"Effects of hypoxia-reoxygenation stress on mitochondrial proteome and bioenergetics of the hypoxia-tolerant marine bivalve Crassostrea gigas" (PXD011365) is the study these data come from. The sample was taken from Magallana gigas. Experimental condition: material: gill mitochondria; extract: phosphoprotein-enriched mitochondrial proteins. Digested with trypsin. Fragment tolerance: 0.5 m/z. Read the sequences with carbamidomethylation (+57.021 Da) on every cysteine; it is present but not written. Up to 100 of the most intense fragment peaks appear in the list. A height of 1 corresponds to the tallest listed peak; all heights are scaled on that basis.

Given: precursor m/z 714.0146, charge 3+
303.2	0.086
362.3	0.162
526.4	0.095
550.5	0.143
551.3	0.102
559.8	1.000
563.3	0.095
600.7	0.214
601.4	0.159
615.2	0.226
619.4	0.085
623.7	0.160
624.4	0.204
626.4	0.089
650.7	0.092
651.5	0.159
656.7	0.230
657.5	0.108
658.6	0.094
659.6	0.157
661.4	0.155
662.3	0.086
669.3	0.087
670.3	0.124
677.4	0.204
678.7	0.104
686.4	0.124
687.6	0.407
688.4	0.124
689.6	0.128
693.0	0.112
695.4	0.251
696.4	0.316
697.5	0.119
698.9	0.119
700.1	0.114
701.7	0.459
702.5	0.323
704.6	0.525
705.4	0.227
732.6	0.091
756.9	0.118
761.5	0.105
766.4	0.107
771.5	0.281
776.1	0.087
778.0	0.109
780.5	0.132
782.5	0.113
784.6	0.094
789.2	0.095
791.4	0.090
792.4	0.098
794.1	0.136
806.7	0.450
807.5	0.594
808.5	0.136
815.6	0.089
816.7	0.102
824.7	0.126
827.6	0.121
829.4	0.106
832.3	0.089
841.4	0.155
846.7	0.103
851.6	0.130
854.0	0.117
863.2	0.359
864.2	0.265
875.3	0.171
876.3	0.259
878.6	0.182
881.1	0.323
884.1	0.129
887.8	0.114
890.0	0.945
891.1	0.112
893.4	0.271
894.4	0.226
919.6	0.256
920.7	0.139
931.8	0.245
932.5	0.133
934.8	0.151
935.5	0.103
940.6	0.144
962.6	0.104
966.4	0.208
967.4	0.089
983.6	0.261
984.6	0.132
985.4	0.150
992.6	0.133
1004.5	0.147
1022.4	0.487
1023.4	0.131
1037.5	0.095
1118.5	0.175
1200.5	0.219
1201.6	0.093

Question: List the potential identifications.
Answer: FLTPCFQQPGASENFLQR, probability 0.99

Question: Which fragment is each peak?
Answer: 559.8 = y_10^2; 890.0 = y_15^2; 1022.4 = b_8; 687.6 = y_12^2; 863.2 = b_15^2; 881.1 = y_15-18^2; 893.4 = y_7; 983.6 = b_17^2; 919.6 = b_16^2; 677.4 = y_5; 1118.5 = y_10; 362.3 = b_3; 841.4 = y_14^2; 940.6 = y_16^2; 1023.4 = b_8 M+1; 766.4 = b_6; 761.5 = y_13^2; 563.3 = y_4; 732.6 = b_13^2; 303.2 = y_2; 619.4 = b_5

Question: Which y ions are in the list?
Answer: y2, y4, y5, y7, y10, y12, y13, y14, y15 and y16.

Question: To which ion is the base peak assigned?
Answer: What appears at m/z 559.8 is y_10^2, namely the last 10 residues (PGASENFLQR), charge 2+.

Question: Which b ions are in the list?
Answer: b3, b5, b6, b8, b13, b15, b16 and b17.